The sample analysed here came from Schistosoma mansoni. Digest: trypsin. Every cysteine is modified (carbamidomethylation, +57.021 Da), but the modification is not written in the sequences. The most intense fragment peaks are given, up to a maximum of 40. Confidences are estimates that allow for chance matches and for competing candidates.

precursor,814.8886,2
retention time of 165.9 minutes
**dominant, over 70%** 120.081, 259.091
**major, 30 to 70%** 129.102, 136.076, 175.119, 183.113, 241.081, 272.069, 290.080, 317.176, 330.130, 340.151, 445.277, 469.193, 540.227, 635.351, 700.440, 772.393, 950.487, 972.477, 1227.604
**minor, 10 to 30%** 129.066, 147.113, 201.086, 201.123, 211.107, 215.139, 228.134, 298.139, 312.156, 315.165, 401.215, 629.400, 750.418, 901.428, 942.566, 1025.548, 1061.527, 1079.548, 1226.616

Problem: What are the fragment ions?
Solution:
- Imm-F, 120.081
- y1+, 175.119
- b2-H2O+, 272.069
- b2+, 290.080
- y5+, 635.351
- y8+, 950.487
- y9-H2O+, 1061.527
- y9+, 1079.548
- y10+, 1226.616

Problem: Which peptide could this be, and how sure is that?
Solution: {"ECLFQ[Deamidated]TVDLFEAR": 0.98}